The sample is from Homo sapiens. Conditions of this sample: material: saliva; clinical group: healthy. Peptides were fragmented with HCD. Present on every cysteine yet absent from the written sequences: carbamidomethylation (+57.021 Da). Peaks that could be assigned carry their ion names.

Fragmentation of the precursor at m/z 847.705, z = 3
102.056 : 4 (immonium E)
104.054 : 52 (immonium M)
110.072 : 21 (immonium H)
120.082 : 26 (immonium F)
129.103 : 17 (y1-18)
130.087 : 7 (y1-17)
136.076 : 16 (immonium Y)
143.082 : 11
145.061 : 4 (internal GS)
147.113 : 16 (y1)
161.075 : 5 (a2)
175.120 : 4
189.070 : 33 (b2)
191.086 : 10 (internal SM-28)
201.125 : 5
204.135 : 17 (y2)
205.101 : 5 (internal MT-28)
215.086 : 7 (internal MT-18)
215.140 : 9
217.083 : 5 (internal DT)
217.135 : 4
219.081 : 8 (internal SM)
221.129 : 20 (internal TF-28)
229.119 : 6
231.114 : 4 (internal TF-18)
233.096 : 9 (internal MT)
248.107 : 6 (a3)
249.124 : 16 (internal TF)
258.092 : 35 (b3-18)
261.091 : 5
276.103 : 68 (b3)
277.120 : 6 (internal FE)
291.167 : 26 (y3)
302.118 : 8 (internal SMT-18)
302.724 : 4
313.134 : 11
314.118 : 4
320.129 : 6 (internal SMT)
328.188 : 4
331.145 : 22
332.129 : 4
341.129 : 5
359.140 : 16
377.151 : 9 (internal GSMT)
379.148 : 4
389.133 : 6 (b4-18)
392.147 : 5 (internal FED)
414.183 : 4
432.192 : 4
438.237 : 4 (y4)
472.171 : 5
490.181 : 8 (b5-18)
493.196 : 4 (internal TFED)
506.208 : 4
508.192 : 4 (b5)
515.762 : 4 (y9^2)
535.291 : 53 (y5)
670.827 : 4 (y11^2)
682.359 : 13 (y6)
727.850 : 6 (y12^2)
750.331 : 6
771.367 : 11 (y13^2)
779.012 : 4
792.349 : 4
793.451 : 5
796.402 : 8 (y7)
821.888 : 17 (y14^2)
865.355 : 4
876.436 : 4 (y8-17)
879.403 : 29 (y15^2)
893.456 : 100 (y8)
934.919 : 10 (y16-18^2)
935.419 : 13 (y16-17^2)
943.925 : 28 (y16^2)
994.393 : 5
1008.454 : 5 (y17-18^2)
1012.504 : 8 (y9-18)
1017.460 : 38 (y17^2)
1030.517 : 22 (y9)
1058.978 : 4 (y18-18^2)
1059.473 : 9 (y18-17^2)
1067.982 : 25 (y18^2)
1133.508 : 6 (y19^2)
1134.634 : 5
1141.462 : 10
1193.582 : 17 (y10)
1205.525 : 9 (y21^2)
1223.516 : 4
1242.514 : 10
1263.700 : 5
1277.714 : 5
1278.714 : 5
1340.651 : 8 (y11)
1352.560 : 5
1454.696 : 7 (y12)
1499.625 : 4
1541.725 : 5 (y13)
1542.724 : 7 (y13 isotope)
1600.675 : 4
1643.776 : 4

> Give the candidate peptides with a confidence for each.
MGSMTFEDTSNFYHPNFPFSGK
Confidence in the match: 0.99

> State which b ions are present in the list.
b2, b3 and b5.

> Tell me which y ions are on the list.
y1, y2, y3, y4, y5, y6, y7, y8, y9, y10, y11, y12, y13, y14, y15, y16, y17, y18, y19 and y21.

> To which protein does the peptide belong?
Alpha-2-macroglobulin-like protein 1 (A2ML1, A8K2U0), residues 339 to 360.

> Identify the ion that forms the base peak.
m/z 893.456 corresponds to y8, i.e. the last 8 residues (PNFPFSGK), charge 1+.